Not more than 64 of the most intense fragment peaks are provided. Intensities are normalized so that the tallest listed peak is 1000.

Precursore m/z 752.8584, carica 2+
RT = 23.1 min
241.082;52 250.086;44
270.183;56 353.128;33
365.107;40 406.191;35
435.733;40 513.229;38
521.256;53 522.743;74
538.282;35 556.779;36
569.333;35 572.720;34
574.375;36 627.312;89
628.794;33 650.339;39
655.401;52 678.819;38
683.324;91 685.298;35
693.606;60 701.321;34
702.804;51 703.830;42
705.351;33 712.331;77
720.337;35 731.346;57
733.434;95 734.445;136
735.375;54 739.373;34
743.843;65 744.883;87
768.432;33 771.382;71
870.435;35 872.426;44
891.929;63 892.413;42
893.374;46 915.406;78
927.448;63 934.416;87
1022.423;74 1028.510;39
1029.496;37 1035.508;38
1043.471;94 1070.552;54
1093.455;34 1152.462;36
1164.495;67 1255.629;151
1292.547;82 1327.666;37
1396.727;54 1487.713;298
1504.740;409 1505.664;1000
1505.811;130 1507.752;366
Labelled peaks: y2 250.086 | y3 365.107 | y8 893.374 | y9 1022.423 | y10 1093.455 | y11 1164.495 | y13 1292.547 | b3 270.183 | b8 768.432 | b13 1255.629 | prec-H2O 2+ 743.843
Rank 1: LVGAAAERGDSLDAC[+57.0215]
Reliability: highly likely
Chemical formula: C60H101N19O24S | Calculated monoisotopic mass: 1503.6988 Da | Precursor error: +2.3 ppm | Intensity explained: 13% | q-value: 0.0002 | Source protein: PEP-dependent dihydroxyacetone kinase, dihydroxyacetone-binding subunit DhaK (dhaK, P76015) | Protein positions: 159-173 | Specificity: one end was not made by the enzyme | Stretches of unproven order: L1-V2, G9-L12, A14-C15

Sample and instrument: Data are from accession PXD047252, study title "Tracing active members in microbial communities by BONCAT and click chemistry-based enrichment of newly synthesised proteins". The study covers Saccharomyces cerevisiae and Escherichia coli str. K-12 substr. W3110. Conditions of this sample: extract: newly synthesised protein eluate (amino acid-blocked streptavidin beads). Peptides were produced with trypsin as the protease. Instrument for these spectra: Bruker Daltonics timsTOF series.